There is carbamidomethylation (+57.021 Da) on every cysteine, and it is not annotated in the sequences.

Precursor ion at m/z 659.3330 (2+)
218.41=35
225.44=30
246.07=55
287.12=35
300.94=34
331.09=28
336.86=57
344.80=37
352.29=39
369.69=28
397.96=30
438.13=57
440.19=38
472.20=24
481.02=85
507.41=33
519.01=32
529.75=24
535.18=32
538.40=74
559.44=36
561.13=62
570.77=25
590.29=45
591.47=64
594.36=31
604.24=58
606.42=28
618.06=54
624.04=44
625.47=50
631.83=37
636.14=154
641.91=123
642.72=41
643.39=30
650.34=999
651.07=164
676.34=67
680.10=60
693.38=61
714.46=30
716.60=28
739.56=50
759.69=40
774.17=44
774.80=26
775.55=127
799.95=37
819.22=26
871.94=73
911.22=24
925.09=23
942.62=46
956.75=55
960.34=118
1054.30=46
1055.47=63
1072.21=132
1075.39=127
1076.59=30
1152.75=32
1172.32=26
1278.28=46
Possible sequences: {"ELDGKVDADEVK": "99%"}
Modifications: none
Matched intensity: 47%
Source protein: Chaperone protein DnaK (dnaK, A0A2T5ILN3)
Protein positions: 523-534
Species: Trichococcus patagoniensis
Measured neutral mass: 1316.651 Da
Interpreted peaks:
mz,ion
650.34,prec-18^2
651.07,prec-17^2
1072.21,b10
1075.39,y10
775.55,y7
960.34,y9
481.02,y9^2
1055.47,b10-17
561.13,y5
246.07,y2
1054.30,b10-18
1076.59,y10 M+1

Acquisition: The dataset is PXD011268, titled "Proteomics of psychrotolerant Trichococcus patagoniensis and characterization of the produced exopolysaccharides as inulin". organism=Trichococcus patagoniensis. The sample: strain: DSM 18806T; material: cells; treatment: growth at 30 °C; extract: French press lysate, in-gel tryptic digest; fraction: gel slice a. Proteolysis: trypsin. Fragmentation was carried out by CID, with LTQ Orbitrap as the instrument. Expect fragment mass errors of up to 0.5 m/z.